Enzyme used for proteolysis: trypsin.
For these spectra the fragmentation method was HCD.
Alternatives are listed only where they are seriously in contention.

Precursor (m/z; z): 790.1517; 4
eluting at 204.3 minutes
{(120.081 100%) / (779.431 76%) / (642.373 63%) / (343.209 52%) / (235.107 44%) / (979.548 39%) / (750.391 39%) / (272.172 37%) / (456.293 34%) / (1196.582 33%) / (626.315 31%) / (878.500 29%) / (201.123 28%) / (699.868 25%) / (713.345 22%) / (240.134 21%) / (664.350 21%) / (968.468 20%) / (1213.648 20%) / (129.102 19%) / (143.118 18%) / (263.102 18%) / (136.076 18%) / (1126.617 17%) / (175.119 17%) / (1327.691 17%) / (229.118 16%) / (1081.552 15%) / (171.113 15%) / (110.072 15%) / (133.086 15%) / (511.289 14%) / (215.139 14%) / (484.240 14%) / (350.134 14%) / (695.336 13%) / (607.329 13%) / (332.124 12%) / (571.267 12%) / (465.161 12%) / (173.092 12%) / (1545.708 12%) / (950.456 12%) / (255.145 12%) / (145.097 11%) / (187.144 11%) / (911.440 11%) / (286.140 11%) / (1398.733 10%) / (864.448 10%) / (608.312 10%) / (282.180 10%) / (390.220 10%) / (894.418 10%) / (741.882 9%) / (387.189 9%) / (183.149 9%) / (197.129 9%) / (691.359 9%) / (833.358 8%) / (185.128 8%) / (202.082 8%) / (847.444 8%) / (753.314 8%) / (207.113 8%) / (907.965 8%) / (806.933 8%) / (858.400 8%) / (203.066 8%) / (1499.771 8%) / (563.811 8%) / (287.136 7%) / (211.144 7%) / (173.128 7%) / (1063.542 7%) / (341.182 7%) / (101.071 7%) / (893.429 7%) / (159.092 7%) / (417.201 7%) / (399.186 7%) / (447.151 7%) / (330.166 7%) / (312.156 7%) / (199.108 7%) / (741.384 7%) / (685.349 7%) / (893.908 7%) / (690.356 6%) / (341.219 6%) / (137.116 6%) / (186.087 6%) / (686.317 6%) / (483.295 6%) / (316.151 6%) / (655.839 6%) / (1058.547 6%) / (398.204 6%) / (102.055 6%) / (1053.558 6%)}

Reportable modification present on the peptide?
Yes, cyclisation to pyroglutamate on the N-terminus.

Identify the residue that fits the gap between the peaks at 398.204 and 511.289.
The gap equals 113.085 and corresponds to leucine or isoleucine (L/I), which has a residue mass of 113.084.

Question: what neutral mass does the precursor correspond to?
In daltons, 3156.578, from (m/z − 1.00728) × 4.

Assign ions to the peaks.
175.12	y1 +R
272.17	y2 +P
343.21	y3 +A
456.29	y4 +I
642.37	y5 +W
779.43	y6 +H
390.22	y6(2+)
878.50	y7 +V
979.55	y8 +T
1126.62	y9 +F
563.81	y9(2+)
1213.65	y10 +S
607.33	y10(2+)
1327.69	y11 +N
664.35	y11(2+)
1398.73	y12 +A
699.87	y12(2+)
1499.77	y13 +T
750.39	y13(2+)
806.93	y14(2+) +I
864.45	y15(2+) +D
907.97	y16(2+) +S
240.13	b2 +[-17.0265]-QK
341.18	b3 +T
398.20	b4 +G
511.29	b5 +L
626.32	b6 +D
713.35	b7 +S
911.44	b9 +PT
968.47	b10 +G
1081.55	b11 +I
1196.58	b12 +D
1545.71	b15 +FSD
255.15	y2-17
655.84	y11-17(2+)
691.36	y12-17(2+)
741.38	y13-18(2+)
741.88	y13-17(2+)
695.34	b7-18
893.43	b9-18
894.42	b9-17
950.46	b10-18
1063.54	b11-18
483.30	a5
685.35	a7
1053.56	a11
143.12	int(GL-28)
145.10	int(TA-28)
171.11	int(GL)
173.09	int(TA)
173.13	int(TV-28)
185.13	int(IA)
186.09	int(AN)
187.14	int(IT-28)
197.13	int(IT-18)
199.11	int(PT)
201.12	int(TV)
202.08	int(NS)
203.07	int(DS)
207.11	int(FS-28)
215.14	int(IT)
229.12	int(LD)
235.11	int(FS)
263.10	int(DF)
282.18	int(IAP)
286.14	int(GLD)
287.14	int(TAN)
312.16	int(DIT-18)
316.15	int(LDS)
330.17	int(DIT)
332.12	int(DFS-18)
350.13	int(DFS)
387.19	int(TGLD)
417.20	int(SDIT)
465.16	int(DFSD)
484.24	int(PTGID)
101.07	imm. Q
110.07	imm. H
120.08	imm. F
159.09	imm. W

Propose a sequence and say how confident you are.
{"[-17.0265]-QKTGLDSPTGIDFSDITANSFTVHWIAPR": "very high, 99%"}

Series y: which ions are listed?
y1, y2, y3, y4, y5, y6, y7, y8, y9, y10, y11, y12, y13, y14, y15 and y16.

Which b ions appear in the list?
b2, b3, b4, b5, b6, b7, b9, b10, b11, b12 and b15.

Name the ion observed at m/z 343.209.
m/z 343.209, ion y3, the last 3 residues (APR), charge 1+.